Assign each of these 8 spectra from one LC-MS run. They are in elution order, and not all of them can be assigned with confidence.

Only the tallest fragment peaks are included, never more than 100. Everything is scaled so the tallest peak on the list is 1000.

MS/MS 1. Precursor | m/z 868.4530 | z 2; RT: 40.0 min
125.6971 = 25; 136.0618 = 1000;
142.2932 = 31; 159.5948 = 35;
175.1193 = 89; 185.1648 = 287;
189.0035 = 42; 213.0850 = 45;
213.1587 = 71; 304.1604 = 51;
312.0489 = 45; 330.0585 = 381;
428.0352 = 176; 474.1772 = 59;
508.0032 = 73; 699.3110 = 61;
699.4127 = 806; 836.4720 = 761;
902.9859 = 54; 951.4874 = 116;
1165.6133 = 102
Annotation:
699.41,y7
836.47,y8
185.16,a2
951.49,y9
1165.61,y11
175.12,y1
213.16,b2
Suggested sequence: LVETQDVDHPGLAVSR (90%)
Mods: none
Molecular formula: C74H122N22O26
Measured neutral mass: 1734.891 Da
Stretches of unproven order: L1-V2, E3-Q5, D6-V7, P10-S15

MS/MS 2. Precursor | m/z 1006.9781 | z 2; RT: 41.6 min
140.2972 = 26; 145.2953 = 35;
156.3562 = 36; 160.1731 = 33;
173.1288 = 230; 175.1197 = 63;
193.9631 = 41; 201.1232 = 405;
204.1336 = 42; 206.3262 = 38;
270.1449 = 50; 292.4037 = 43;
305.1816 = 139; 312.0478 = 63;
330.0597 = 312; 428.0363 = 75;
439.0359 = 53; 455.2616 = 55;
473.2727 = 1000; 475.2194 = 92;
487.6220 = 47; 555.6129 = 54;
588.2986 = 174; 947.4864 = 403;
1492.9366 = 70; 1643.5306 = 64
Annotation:
473.27,y5
201.12,b2
947.49,y9
173.13,a2
588.30,y6
305.18,y3
475.22,internal PVYD
455.26,y5-18
270.14,internal PAT
204.13,y2
Suggested sequence: TVISSSNETM[Oxidation]PVYDPATGK (90%)
Mods: oxidation on M10
Molecular formula: C85H137N21O33S
Measured neutral mass: 2011.942 Da
Stretches of unproven order: T1-V2, I3-M10, P11-Y13, P15-A16, G18-K19

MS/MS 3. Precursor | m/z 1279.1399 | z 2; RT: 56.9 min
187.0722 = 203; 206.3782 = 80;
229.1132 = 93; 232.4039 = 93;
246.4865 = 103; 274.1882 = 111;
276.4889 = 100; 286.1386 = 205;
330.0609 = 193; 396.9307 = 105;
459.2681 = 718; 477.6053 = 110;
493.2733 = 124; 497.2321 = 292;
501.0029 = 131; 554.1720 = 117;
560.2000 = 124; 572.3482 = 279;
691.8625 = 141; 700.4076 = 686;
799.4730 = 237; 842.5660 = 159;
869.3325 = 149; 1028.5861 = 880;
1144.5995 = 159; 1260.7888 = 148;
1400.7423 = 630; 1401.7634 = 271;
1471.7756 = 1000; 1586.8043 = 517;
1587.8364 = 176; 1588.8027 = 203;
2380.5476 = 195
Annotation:
1471.78,y14
1028.59,y9
459.27,y4
700.41,y6
1400.74,y13
1586.80,y15
572.35,y5
799.47,y7
286.14,b3
187.07,b2
691.86,y13-18^2
274.19,y2
Suggested sequence: GEVVNAAC[Carbamidomethyl]AVDAGSIDQTVQLGQVR (90%)
Mods: carbamidomethylation on C8
Molecular formula: C105H177N33O39S
Measured neutral mass: 2556.265 Da
Stretches of unproven order: G1-E2, V4-V10, G13-D16, Q17-T18, G22-Q23, V24-R25

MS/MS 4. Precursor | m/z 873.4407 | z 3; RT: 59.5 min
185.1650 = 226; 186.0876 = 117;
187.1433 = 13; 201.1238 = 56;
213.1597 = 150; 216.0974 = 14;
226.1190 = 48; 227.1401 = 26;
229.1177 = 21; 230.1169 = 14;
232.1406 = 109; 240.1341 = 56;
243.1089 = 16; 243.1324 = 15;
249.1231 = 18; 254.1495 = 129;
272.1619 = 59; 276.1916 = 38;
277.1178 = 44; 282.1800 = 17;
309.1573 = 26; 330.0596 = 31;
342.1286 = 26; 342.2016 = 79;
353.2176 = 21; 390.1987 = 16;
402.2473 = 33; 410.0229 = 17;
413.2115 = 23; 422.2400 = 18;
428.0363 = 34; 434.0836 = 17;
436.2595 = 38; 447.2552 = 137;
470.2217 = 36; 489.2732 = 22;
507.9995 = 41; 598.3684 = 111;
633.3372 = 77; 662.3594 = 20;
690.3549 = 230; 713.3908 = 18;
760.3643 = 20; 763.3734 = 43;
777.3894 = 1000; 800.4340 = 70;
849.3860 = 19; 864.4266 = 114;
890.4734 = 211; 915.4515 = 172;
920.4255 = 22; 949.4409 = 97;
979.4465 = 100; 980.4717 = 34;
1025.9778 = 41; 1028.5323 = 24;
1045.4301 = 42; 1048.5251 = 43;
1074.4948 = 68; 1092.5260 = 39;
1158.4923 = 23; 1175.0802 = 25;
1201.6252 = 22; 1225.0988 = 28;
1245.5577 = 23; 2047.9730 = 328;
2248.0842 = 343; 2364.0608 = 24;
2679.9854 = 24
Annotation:
777.39,y7
185.17,a2
915.45,y9-64
213.16,b2
864.43,y8
598.37,y6-64
232.14,y2
979.45,y9
342.20,b3
1092.53,y10
470.22,internal EKPD
402.25,y4
342.13,internal PDE
1028.53,y10-64
489.27,b4
760.36,y7-17
662.36,y6
713.39,b6-18
390.20,internal EFI
Suggested sequence: IVEFIEKPDEPQTLDSDLM[Oxidation]AVGR (90%)
Mods: oxidation on M19
Molecular formula: C114H184N28O40S
Measured neutral mass: 2617.300 Da
Stretches of unproven order: I1-V2, I5-T13, L18-M19, A20-V21, G22-R23

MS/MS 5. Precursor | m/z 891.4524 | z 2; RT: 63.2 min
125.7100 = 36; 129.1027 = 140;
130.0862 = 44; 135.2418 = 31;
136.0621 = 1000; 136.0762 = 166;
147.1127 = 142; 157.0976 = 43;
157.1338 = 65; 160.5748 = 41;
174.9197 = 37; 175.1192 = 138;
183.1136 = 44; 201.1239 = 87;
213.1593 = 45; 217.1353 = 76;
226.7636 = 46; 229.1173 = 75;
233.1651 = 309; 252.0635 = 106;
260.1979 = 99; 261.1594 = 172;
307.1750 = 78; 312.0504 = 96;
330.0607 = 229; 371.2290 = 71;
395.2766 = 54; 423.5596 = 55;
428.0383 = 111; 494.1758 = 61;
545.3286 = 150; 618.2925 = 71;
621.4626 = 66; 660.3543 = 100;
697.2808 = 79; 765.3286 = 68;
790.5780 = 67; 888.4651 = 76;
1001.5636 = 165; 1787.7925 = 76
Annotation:
233.17,a2
261.16,b2
136.08,imm. Y
545.33,y5
147.11,y1
129.10,y1-18
660.35,y6
260.20,y2
888.47,y8
618.29,b5
371.23,y3-18
130.09,y1-17
Suggested sequence: FLDNQYLEVDGVELK (99%)
Mods: none
Molecular formula: C81H124N18O27
Measured neutral mass: 1780.890 Da
Stretches of unproven order: F1-L2, D3-Q5, Y6-L7, E8-V9, G11-E13

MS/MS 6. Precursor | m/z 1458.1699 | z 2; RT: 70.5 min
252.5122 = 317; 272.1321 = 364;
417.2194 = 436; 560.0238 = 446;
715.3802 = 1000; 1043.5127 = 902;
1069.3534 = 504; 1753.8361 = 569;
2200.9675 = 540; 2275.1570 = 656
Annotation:
715.38,y7
1043.51,y10
2200.97,b20
417.22,y4
272.13,y2-17
Suggested sequence: VLEEEGFSAADTVFFDDNVDNIAGANR (60%)
Measured neutral mass: 2914.325 Da

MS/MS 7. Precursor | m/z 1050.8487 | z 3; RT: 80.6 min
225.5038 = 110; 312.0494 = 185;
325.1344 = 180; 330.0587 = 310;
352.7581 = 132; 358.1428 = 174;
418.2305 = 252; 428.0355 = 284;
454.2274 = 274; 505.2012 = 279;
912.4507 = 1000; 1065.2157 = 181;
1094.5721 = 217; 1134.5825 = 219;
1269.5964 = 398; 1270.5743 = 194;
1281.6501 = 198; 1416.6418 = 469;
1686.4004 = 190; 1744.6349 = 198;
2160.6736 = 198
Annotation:
912.45,b9
1416.64,b13
1269.60,b12
454.23,internal PAVAD
418.23,y4
1134.58,y11
1281.65,y12
358.14,internal PME
Suggested sequence: LDGASLHFAPMEFPAVADFAC[Carbamidomethyl]TTALVEAAK (60%)
Measured neutral mass: 3149.524 Da

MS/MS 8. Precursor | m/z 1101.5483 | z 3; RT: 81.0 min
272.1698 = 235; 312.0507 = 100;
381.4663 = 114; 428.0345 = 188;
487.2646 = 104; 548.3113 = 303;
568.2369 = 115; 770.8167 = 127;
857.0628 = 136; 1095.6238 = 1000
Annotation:
1095.62,y10
548.31,y10^2
272.17,y2
487.26,y4
Suggested sequence: VPDDLSIVGFDNIALSEFC[Carbamidomethyl]DPPLTTVSQPR (60%)
Measured neutral mass: 3301.623 Da

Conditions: Enzymatic digestion was performed using trypsin.